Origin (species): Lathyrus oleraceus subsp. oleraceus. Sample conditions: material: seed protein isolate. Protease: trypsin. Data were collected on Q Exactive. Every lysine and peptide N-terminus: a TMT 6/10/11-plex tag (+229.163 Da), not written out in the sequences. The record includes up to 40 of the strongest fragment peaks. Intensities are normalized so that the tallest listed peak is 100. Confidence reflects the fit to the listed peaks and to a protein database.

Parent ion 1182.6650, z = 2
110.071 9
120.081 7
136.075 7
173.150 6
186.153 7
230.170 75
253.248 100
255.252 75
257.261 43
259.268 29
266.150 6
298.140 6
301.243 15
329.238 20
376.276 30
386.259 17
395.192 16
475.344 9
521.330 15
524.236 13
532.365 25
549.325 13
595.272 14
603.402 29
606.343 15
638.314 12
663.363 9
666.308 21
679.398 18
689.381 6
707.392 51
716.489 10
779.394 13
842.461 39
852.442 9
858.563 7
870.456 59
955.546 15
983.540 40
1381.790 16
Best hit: VGYGTYLPPAEEAAIAGVK (0.99)
Modified residues: only the fixed ones
Chemical formula: C104[13C]8H176N22[15N]2O31
Intensity explained: 64%
Backbone bonds with an ion: 13 of 18
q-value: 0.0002
Protein match: Elongation factor 1-gamma (KIW84_040009, A0A9D4X517)
Location: 117-135
Taxon: Pisum sativum
Precursor neutral mass: 2363.315 Da
Order not fixed by the main ion series: P8-E12
Marked peaks:
mz,ion
230.170,intact tag
870.456,b(6)
707.392,b(5)
983.540,b(7)
842.461,a(6)
376.276,y(1)
603.402,y(4)
532.365,y(3)
329.238,b(1)
679.398,a(5)
386.259,b(2)
395.192,internal PPAE
1381.790,y(12)
301.243,a(1)
606.343,b(4)
955.546,a(7)
521.330,a(3)
595.272,internal PPAEEA
549.325,b(3)
524.236,internal PPAEE
716.489,y(5)
852.442,b(6)-H2O
475.344,y(2)
136.075,imm Y
858.563,y(7)
689.381,b(5)-H2O
298.140,internal PAE
266.150,internal PPA